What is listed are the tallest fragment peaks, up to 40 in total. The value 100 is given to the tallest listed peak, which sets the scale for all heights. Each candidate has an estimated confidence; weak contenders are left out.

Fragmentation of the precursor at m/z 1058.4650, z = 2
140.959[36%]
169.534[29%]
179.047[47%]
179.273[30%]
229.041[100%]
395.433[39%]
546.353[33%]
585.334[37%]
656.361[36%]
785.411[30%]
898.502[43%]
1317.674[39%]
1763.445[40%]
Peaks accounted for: y1 +C(+57.02) 179.047 | b6 585.334 | b8 +AE 785.411 | b9 +L 898.502 | b12 +QQY 1317.674
Peptide candidates:
- KVSQAAAELQQYC(+57.02)M(+15.99)QNAC(+57.02) | probable, 90%
Modifications: carbamidomethylation on C13, oxidation on M14 and carbamidomethylation on C18 | Monoisotopic mass: 2114.9183 Da | Precursor mass error: -1.4 ppm | From protein: Guanine nucleotide-binding protein G(I)/G(S)/G(O) subunit gamma-10 (GNG10, P50151) | Position in protein: 27-44 | Species: Homo sapiens | Observed mass: 2114.915 Da

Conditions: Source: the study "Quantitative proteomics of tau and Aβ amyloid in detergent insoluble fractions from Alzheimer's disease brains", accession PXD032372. The sample is from Homo sapiens. Recorded for this sample: material: frontal cortex; clinical group: Alzheimer's disease. Digestion enzyme: Lys-N. The fragmentation method was HCD, and the measurements were made on Orbitrap Eclipse.